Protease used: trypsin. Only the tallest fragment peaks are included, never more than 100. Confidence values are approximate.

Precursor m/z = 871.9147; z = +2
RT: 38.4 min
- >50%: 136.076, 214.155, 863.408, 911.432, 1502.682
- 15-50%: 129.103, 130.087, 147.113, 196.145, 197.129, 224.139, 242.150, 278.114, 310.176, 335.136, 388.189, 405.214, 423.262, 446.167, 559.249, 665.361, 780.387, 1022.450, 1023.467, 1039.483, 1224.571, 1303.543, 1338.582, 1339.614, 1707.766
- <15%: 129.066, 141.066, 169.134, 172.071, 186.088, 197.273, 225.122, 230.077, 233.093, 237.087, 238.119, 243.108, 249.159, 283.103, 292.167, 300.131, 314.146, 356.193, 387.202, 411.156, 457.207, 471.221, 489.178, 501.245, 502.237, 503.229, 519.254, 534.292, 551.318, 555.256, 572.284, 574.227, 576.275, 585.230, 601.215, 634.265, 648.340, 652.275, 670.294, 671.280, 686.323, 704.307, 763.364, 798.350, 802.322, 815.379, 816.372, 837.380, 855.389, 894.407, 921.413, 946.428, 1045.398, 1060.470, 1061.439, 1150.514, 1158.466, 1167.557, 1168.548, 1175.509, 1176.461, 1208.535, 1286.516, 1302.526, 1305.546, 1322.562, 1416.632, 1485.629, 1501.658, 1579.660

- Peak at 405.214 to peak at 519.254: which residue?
  Measured gap 114.040 versus residue mass 114.043: a match to asparagine (N).

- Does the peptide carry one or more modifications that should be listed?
  Nope.

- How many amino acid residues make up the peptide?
  14 residues in total.

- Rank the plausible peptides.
  1) QLYNGQQMDNQLYK - secure

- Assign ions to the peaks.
  147.113 is y1, 310.176 is y2, 423.262 is y3, 551.318 is y4, 665.361 is y5, 780.387 is y6, 911.432 is y7, 1039.483 is y8, 1167.557 is y9, 1224.571 is y10, 1501.658 is y12, 242.150 is b2, 405.214 is b3, 519.254 is b4, 576.275 is b5, 129.103 is y1-H2O, 130.087 is y1-NH3, 292.167 is y2-H2O, 534.292 is y4-NH3, 648.340 is y5-NH3, 763.364 is y6-NH3, 894.407 is y7-NH3, 1022.450 is y8-NH3, 1150.514 is y9-NH3, 224.139 is b2-H2O, 225.122 is b2-NH3, 387.202 is b3-H2O, 388.189 is b3-NH3, 501.245 is b4-H2O, 502.237 is b4-NH3, 559.249 is b5-NH3, 686.323 is b6-H2O, 815.379 is b7-NH3, 1060.470 is b9-H2O, 1061.439 is b9-NH3, 1303.543 is b11-NH3, 1416.632 is b12-NH3, 1579.660 is b13-NH3, 214.155 is a2, 863.408 is precursor-NH3++, 172.071 is int(NG), 186.088 is int(GQ), 230.077 is int(DN), 243.108 is int(NQ), 278.114 is int(YN), 300.131 is int(NGQ), 314.146 is int(GQQ), 335.136 is int(YNG), 356.193 is int(NQL), 471.221 is int(DNQL), 489.178 is int(QMDN), 136.076 is imm Y

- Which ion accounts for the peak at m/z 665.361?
  m/z 665.361 represents y5, namely the last 5 residues (NQLYK), charge 1+.

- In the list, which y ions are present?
  y1, y2, y3, y4, y5, y6, y7, y8, y9, y10 and y12.

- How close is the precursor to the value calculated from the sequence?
  The mass error is +3.1 ppm, as the calculated m/z is 871.9120.

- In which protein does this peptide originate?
  Uncharacterized protein (SMACR_00508, A0A8S9A3A0), residues 248 to 261.